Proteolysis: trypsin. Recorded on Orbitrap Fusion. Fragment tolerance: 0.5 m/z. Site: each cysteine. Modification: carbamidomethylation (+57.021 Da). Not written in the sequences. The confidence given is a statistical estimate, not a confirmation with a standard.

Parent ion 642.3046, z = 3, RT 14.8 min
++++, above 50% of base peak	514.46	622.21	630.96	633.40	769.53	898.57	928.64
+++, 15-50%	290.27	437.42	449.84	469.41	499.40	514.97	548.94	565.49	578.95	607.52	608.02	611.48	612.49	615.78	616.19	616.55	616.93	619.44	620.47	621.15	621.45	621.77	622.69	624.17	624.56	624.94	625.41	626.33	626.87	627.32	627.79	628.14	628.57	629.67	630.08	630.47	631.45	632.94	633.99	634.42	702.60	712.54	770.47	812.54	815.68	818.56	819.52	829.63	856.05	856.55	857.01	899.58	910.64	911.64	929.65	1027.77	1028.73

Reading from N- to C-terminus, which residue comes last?
Arginine (R)

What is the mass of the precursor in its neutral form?
From (m/z − 1.00728) × 3 we get 1923.892 Da.

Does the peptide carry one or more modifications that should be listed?
Yes, modified as follows: dimethylation on the N-terminus and oxidation on M12.

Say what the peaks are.
290.27: y2 +DR; 437.42: y3 +F; 565.49: y4 +Q; 712.54: y5 +M(ox); 769.53: y6 +G; 898.57: y7 +E; 449.84: y7 2+; 499.40: y8 2+ +V; 548.94: y9 2+ +V; 829.63: b7; 928.64: b8 +V; 1027.77: b9 +V; 514.46: b9 2+; 578.95: b10 2+ +E; 607.52: b11 2+ +G; 818.56: b14 2+ +M(ox)QF; 812.54: b7-NH3; 910.64: b8-H2O; 911.64: b8-NH3; 770.47: y6 iso1; 899.58: y7 iso1; 929.65: b8 iso1; 1028.73: b9 iso1

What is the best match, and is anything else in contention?
1. (me2)-SLENELDVVEGM(ox)QFDR, good, 90%

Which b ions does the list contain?
b7, b8, b9, b10, b11 and b14.

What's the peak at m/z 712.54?
The peak at m/z 712.54 comes from y5, that is, the last 5 residues (MQFDR), charge 1+.

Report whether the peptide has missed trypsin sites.
No missed sites.